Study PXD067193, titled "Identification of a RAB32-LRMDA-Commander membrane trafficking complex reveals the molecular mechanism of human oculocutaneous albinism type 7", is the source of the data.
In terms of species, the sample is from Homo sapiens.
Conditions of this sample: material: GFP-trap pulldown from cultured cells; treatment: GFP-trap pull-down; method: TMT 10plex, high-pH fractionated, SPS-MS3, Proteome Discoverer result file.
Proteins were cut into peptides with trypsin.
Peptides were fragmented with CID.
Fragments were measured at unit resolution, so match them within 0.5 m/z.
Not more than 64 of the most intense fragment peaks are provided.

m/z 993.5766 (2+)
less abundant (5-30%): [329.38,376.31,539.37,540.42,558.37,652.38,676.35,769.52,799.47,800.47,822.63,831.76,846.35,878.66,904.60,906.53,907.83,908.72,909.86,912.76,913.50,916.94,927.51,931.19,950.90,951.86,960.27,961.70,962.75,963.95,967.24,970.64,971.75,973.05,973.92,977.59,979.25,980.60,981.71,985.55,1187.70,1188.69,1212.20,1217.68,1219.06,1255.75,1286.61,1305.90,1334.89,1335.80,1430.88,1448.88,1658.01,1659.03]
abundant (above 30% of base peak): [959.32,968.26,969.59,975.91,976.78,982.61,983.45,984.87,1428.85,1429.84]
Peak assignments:
| m/z | ion |
|---|---|
| 376.31 | y1 |
| 539.37 | y2 |
| 652.38 | y3 |
| 799.47 | y4 |
| 912.76 | y5 |
| 969.59 | y6 |
| 1217.68 | y8 |
| 1428.85 | y10 |
| 1658.01 | y12 |
| 329.38 | b1 |
| 558.37 | b3 |
| 769.52 | b5 |
| 1187.70 | b9 |
| 1334.89 | b10 |
| 1429.84 | b11-H2O |
| 984.87 | precursor-H2O++ |
| 800.47 | y4 M+1 |
| 970.64 | y6 M+1 |
| 1188.69 | b9 M+1 |
| 1430.88 | b11-H2O M+1 |
| 1659.03 | y12 M+1 |
Best candidate: [TMT6plex]-VTQPNTFGLFLYK[TMT6plex] (0.99)
Precursor mass error: -0.3 ppm; Intensity explained: 30%; Bond coverage: 9 of 12; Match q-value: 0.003; Taxon: Homo sapiens; Order not fixed by the main ion series: T2-Q3, P4-N5, T6-F7